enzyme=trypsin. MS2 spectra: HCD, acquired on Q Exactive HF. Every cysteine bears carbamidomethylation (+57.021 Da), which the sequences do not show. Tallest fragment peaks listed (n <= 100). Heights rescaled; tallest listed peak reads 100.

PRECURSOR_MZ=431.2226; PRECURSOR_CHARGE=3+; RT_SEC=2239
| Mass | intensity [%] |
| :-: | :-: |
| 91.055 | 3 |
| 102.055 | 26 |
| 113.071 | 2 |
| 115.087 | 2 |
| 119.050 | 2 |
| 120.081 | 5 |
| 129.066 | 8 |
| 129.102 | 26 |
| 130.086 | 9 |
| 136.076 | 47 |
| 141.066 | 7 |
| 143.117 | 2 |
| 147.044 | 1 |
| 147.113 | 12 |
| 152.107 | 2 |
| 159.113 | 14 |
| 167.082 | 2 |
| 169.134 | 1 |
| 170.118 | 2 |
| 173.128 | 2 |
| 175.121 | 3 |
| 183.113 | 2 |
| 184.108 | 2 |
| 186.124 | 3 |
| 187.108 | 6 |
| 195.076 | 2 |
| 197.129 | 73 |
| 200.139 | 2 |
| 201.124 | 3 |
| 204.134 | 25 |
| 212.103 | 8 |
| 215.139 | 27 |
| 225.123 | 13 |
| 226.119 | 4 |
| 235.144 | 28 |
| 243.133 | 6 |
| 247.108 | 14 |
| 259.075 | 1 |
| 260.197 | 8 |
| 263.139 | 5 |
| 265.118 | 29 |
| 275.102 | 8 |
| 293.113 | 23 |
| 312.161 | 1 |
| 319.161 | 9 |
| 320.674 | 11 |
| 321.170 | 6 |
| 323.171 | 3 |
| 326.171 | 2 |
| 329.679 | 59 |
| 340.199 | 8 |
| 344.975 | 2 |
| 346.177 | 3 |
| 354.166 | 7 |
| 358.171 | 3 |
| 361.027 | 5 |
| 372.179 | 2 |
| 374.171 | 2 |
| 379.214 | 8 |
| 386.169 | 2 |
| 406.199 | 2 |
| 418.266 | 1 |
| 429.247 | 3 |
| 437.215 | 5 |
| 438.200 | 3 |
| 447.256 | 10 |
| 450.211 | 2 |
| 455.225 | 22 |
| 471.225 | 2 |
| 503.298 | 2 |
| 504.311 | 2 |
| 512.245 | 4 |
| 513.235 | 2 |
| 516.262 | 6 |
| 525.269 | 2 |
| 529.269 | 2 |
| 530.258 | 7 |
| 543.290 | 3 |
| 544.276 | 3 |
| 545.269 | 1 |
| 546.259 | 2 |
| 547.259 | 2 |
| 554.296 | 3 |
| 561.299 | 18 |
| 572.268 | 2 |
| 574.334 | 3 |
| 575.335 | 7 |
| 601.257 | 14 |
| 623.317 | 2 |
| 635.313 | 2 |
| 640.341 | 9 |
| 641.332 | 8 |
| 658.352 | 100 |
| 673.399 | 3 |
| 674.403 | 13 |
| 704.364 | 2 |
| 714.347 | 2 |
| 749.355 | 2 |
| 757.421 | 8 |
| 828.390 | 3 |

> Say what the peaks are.
147.113 is y1 +K; 204.134 is y2 +G; 319.161 is y3 +D; 447.256 is y4 +K; 561.299 is y5 +N; 658.352 is y6 +P; 329.679 is y6++; 757.421 is y7 +V; 379.214 is y7++; 525.269 is y9++ +EY; 243.133 is b2 +EL; 372.179 is b3 +E; 129.102 is y1-H2O; 130.086 is y1-NH3; 186.124 is y2-H2O; 187.108 is y2-NH3; 429.247 is y4-H2O; 543.290 is y5-H2O; 544.276 is y5-NH3; 640.341 is y6-H2O; 641.332 is y6-NH3; 320.674 is y6-H2O++; 321.170 is y6-NH3++; 516.262 is y9-H2O++; 225.123 is b2-H2O; 354.166 is b3-H2O; 102.055 is a1; 215.139 is a2; 169.134 is int VP-CO; 184.108 is int PN-CO; 197.129 is int VP; 212.103 is int PN; 235.144 is int YV-CO; 263.139 is int YV; 265.118 is int EY-CO; 275.102 is int EY-H2O; 293.113 is int EY; 340.199 is int PNK; 358.171 is int NKD; 406.199 is int LEY; 455.225 is int PNKD; 512.245 is int PNKDG; 136.076 is immonium Y

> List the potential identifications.
ELEYVPNKDGK
Match confidence: near certain

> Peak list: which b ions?
b2 and b3.